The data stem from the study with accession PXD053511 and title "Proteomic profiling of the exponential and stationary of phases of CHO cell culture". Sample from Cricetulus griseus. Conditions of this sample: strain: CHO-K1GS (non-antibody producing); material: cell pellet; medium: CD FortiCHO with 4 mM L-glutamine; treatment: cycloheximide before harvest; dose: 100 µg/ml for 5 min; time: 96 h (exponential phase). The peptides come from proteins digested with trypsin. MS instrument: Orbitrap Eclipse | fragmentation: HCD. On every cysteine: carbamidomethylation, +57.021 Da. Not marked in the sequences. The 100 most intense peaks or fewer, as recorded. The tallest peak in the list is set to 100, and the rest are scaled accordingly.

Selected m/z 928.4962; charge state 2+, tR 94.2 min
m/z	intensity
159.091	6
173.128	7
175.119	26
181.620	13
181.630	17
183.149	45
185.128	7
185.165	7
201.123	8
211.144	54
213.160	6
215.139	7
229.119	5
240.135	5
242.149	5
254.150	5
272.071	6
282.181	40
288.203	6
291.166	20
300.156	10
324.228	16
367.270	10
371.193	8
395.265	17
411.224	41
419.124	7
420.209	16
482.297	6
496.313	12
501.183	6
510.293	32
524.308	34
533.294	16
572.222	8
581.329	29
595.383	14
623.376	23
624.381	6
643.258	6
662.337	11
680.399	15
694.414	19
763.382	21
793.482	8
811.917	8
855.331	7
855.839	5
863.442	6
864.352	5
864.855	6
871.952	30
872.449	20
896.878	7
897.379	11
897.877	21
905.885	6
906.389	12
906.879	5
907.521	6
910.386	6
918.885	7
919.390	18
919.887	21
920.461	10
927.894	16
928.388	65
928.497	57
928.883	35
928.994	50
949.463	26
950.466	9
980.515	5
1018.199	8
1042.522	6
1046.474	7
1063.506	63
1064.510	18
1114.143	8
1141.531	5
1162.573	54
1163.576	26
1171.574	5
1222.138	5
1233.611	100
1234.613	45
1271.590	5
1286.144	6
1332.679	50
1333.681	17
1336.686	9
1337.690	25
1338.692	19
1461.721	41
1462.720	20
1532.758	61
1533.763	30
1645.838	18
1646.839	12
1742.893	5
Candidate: IPIAEVAVNWTEIEGSK
Certainty: confident, 99%
Modified residues: none
Precursor error: +2.8 ppm
Share of listed intensity explained: 71%
Cleavages seen: 14 of 16
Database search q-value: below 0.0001
Order not shown by the fragments: G15-K17
Labelled peaks: 1233.611 y11, 1063.506 y9, 1532.758 y14, 928.497 prec 2+, 1162.573 y10, 211.144 b2, 928.994 prec 2+ isotope, 1332.679 y12, 1234.613 y11 isotope, 183.149 a2, 1461.721 y13, 411.224 int PIAE, 282.181 int PIA, 524.308 b5, 510.293 int PIAEV, 871.952 y16 2+, 1533.763 y14 isotope, 581.329 int PIAEVA, 949.463 y8, 1163.576 y10 isotope, 623.376 b6, 763.382 y7, 291.166 y3, 1462.720 y13 isotope, 872.449 y16 2+ isotope, 694.414 b7, 1064.510 y9 isotope, 1645.838 y15, 1333.681 y12 isotope, 395.265 b4, 533.294 y5, 324.228 b3, 420.209 y4, 595.383 a6, 1646.839 y15 isotope, 496.313 a5, 662.337 y6, 367.270 a4, 300.156 int AEV, 950.466 y8 isotope, 793.482 b8, 371.193 int AEVA, 201.123 int EV-CO, 1046.474 y9-NH3, 185.128 int IA, 863.442 y16-NH3 2+, 159.091 W immonium, 624.381 b6 isotope, 907.521 b9, 229.119 int EV, 1742.893 y16